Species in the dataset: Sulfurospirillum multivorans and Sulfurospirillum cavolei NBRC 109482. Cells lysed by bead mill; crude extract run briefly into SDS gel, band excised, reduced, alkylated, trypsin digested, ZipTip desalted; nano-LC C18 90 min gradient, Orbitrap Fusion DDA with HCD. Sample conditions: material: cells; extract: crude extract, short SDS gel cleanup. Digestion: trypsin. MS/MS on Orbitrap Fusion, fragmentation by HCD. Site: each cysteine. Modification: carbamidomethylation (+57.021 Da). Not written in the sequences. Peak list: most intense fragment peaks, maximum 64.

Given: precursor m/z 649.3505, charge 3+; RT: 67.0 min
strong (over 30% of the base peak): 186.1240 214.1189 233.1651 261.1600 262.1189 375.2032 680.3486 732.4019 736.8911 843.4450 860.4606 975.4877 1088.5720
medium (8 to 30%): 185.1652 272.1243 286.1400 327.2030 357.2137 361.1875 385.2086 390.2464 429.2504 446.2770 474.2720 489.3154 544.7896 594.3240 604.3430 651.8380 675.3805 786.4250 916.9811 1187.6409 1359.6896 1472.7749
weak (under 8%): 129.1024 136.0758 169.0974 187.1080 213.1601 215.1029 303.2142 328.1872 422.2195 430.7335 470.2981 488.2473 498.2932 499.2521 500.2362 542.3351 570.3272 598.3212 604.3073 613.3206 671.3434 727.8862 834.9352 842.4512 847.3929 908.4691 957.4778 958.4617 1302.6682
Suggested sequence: IFNVIGDVIDQGADVSRK [very high]
Mods: none
Monoisotopic mass: 1945.0269 Da
Precursor error: +1.4 ppm
Matched intensity: 94%
Bond coverage: 16 of 17
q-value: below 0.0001
Source protein: ATP synthase subunit beta (atpD, A0AA86AK08)
Organism: Sulfurospirillum multivorans
Precursor neutral mass: 1945.030 Da
Order not fixed by the main ion series: R17-K18
Fragment annotation: 129.1024 y1-H2O, 169.0974 internal VS-H2O, 185.1652 internal VI-CO, 186.1240 internal NV-CO, 187.1080 internal VS, 213.1601 internal VI, 214.1189 internal NV, 215.1029 internal DV, 233.1651 a2, 261.1600 b2, 262.1189 internal FN, 272.1243 internal GDV, 286.1400 internal IGD, 303.2142 y2, 327.2030 internal NVI, 328.1872 internal DVI, 361.1875 internal FNV, 375.2032 b3, 385.2086 internal VIGD, 390.2464 y3, 422.2195 y8-NH3²⁺, 430.7335 y8²⁺, 446.2770 a4, 474.2720 b4, 488.2473 y9²⁺, 489.3154 y4, 544.7896 y10²⁺, 570.3272 b5-NH3, 594.3240 y11²⁺, 604.3430 y5, 651.8380 y12²⁺, 671.3434 y13-H2O²⁺, 675.3805 y6, 680.3486 y13²⁺, 727.8862 y14-H2O²⁺, 732.4019 y7, 736.8911 y14²⁺, 786.4250 y15²⁺, 834.9352 y16-NH3²⁺, 842.4512 y8-H2O, 843.4450 y16²⁺, 860.4606 y8, 908.4691 y17-NH3²⁺, 916.9811 y17²⁺, 957.4778 y9-H2O, 958.4617 y9-NH3, 975.4877 y9, 1088.5720 y10, 1187.6409 y11, 1302.6682 y12, 1359.6896 y13, 1472.7749 y14